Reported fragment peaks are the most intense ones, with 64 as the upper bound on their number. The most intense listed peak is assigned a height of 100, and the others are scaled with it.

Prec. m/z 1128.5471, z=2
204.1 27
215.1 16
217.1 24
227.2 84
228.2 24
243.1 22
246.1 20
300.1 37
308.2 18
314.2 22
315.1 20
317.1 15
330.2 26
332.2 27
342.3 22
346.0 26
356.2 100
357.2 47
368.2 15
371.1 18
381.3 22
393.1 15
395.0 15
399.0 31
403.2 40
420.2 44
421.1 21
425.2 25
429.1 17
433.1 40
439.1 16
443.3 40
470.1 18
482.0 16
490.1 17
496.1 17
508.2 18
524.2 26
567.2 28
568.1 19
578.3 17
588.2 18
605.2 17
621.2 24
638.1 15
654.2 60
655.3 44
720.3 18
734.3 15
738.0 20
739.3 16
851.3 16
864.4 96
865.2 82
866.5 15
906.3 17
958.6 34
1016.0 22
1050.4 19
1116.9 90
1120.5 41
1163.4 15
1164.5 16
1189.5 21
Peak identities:
- 420.2: y3 +C(+57.02)LK
- 567.2: y4 +F
- 654.2: y5 +S
- 864.4: y7 +PI
- 1163.4: y10 +NGQ
- 217.1: b2 +DT
- 524.2: b4 +FC(+57.02)
- 851.3: b7 +ITL
- 243.1: y2-NH3
- 346.0: b3-H2O
- 720.3: b6-H2O
- 1189.5: b10-H2O
- 496.1: a4
- 1120.5: precursor-NH3²⁺
Best hit: DTFC(+57.02)ITLNQNGQPISFC(+57.02)LK (confidence 99%)
Mods: carbamidomethylation on C4 and carbamidomethylation on C17; Molecular formula: C98H154N26O31S2; Precursor mass error: +3.6 ppm; Explained intensity: 25%; Bonds covered: 8 of 18; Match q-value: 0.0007; Protein: Uncharacterized methyltransferase YcgJ (ycgJ, O31474); Organism: Bacillus subtilis; Precursor neutral mass: 2255.080 Da

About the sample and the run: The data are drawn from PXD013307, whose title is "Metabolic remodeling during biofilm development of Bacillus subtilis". Sampled organism(s): Bacillus subtilis subsp. subtilis NCIB 3610 = ATCC 6051 = DSM 10. The sample: strain: NCIB 3610; material: pellicle biofilm cells; time: 28 h. Digestion enzyme: trypsin. The fragmentation method was HCD. Fragment masses are of low resolution, good to about 0.5 m/z.